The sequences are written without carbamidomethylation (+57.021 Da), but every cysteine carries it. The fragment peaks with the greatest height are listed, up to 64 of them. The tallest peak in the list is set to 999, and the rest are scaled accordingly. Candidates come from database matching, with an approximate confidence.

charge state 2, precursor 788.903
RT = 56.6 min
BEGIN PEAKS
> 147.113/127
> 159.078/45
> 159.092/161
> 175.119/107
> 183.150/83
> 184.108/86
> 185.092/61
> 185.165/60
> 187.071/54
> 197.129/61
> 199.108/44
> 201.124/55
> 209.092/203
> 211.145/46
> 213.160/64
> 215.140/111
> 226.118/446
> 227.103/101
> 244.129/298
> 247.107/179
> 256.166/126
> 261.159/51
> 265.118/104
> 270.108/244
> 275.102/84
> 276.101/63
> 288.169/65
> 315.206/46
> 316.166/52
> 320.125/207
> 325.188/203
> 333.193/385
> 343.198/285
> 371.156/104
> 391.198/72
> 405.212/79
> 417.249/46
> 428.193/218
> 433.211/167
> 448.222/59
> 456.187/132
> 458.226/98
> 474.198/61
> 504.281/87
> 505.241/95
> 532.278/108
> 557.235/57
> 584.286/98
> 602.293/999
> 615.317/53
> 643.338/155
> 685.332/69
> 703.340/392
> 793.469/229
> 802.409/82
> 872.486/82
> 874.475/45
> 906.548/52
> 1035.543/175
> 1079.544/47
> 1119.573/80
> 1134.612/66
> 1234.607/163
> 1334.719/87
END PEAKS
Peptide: DKVN(+0.98)GFLVTPGDWK
Confidence in the match: 99%
Modified residues: deamidation on N4 | Formula: C73H109N17O22 | Calculated mass: 1575.7933 Da | Intensity explained: 64% | Bond coverage: 10 of 13 | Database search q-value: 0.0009 | Protein match: Trehalose phosphorylase (MMYC01_207158, A0A175W0C2) | Position in protein: 732-745 | Order taken from the database: D1-K2, G5-L7
Assigned peaks: y1 (147.11); immonium W (159.09); LV-CO internal (185.17); TP internal (199.11); VT internal (201.12); LV internal (213.16); b2-H2O (226.12); b2-NH3 (227.10); b2 (244.13); FL internal (261.16); PGD internal (270.11); a3 (315.21); y2-NH3 (316.17); N(+0.98)GF internal (320.13); b3-H2O (325.19); y2 (333.19); b3 (343.20); TPGD internal (371.16); GFLV internal (417.25); N(+0.98)GFL internal (433.21); y3 (448.22); PGDW internal (456.19); b4 (458.23); y4 (505.24); y5-H2O (584.29); y5 (602.29); y6-H2O (685.33); y6 (703.34); y7 (802.41); b8 (874.48); y10 (1119.57); y11 (1234.61)

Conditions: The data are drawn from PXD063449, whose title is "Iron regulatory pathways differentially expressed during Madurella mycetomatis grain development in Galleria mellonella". Organism of origin: Madurella mycetomatis. Sample conditions: strain: MM55; material: mycelia; treatment: iron limitation; time: 7 days; medium: iron-deplete yeast nitrogen base with glucose and glutamine, pH 6.5; extract: SDS lysate, FASP tryptic digest. Cleavage enzyme: trypsin. Acquisition details: instrument Q Exactive, fragmentation HCD.